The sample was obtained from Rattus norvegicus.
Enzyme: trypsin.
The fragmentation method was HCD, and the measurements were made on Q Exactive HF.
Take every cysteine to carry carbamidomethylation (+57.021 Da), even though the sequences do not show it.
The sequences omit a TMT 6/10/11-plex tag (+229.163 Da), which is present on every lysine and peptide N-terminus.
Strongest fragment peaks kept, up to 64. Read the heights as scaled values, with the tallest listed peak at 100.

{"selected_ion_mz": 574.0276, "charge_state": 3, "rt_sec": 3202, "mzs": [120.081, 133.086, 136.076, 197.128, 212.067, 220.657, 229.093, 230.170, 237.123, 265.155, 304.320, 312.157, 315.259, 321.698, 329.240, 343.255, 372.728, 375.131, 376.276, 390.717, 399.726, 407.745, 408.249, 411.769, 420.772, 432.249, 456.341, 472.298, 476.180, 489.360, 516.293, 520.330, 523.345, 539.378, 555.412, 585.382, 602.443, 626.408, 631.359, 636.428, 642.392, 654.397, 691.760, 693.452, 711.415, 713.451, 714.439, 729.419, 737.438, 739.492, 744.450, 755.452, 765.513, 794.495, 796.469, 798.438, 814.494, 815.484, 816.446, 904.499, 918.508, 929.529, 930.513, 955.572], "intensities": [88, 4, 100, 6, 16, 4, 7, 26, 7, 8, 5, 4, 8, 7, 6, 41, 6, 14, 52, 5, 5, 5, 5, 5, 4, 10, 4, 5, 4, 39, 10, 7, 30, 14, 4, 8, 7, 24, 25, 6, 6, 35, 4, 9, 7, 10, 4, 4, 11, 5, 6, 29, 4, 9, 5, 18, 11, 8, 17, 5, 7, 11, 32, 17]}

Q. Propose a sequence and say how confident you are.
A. {"VPSLLTDYILK": "almost certain"}

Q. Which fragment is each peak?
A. 136.076: Imm-Y, 230.170: whole tag, 329.240: b1, 376.276: y1, 489.360: y2, 602.443: y3, 626.408: b4, 739.492: b5, 765.513: y4, 955.572: b7

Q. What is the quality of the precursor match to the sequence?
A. Theoretical m/z 574.0269; mass error +1.3 ppm.